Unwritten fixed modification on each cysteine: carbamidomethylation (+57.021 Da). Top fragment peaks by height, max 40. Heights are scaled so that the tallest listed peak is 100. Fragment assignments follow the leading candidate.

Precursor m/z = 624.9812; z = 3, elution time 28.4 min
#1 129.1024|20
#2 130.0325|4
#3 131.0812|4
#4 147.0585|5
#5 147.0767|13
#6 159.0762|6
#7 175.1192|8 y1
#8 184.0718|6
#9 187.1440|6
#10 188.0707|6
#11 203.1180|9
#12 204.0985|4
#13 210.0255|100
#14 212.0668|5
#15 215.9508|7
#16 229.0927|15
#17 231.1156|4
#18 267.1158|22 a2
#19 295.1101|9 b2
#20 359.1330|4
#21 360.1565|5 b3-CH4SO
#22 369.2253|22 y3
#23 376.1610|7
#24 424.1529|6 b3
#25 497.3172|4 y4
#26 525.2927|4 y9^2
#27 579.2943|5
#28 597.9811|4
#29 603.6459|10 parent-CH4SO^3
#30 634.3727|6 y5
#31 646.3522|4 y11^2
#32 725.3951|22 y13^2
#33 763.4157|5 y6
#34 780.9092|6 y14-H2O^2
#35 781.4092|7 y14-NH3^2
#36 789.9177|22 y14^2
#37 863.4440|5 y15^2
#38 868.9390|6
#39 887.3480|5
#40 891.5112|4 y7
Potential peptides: {"M[+15.9949]FEGTLESAKEHKPPR": "near certain"}
Monoisotopic mass: 1871.9200 Da | Intensity explained: 41% | Bond coverage: 11 of 15 | Protein: protein disulfide-isomerase (Pdi5, D8LG24) | Order not shown by the fragments: G4-T5, L6-E7, S8-A9

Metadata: The sample is from Ectocarpus siliculosus. The sample: strain: Ec32; material: histones from isolated nuclei; extract: acid-extracted histones, SDS-PAGE gel band, protease digest. The sample was digested using trypsin. Mass spectrometer Q Exactive HF-X, fragmentation HCD.